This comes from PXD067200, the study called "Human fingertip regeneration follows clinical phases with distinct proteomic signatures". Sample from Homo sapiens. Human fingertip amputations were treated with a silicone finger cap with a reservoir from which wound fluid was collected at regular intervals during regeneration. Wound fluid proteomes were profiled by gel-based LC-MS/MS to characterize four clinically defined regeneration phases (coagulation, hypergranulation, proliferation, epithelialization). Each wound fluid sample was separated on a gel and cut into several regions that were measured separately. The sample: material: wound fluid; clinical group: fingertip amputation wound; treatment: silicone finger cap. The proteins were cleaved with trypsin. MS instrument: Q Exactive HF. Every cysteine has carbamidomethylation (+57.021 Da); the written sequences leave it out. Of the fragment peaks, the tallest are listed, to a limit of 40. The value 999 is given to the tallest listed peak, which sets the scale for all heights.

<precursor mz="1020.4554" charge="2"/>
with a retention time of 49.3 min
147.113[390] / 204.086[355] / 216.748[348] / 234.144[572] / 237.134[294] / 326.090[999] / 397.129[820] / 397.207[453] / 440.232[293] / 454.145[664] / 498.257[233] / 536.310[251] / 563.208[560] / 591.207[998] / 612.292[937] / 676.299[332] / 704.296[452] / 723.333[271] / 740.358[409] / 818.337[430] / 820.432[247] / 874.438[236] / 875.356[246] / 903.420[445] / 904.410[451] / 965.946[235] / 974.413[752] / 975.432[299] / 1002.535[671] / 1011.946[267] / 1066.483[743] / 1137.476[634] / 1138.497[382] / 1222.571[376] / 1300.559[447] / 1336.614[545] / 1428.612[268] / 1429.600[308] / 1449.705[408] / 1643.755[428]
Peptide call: [+27.9949]-CHAGHLNGVYYQGGTYSK 90%
Modified residues: formylation on the N-terminus; Chemical formula: C89H126N26O28S; Calculated monoisotopic mass: 2038.8956 Da; Precursor mass error: +0.3 ppm; Intensity explained: 73%; Cleavages seen: 15 of 17; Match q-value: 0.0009; Source protein: Fibrinogen gamma chain (FGG, P02679); Protein positions: 365-382; Neutral mass: 2038.896 Da
Marked peaks:
147.11 y1
234.14 y2
326.09 b2
397.13 b3
397.21 y3
454.15 b4
498.26 y4
591.21 b5
612.29 y6
676.30 a6
704.30 b6
723.33 y7-NH3
740.36 y7
818.34 b7
875.36 b8
903.42 y8
974.41 b9
1011.95 prec-NH3(2+)
1066.48 y9
1137.48 b10
1222.57 y11
1300.56 b11
1336.61 y12
1428.61 b12
1449.71 y13
1643.76 y15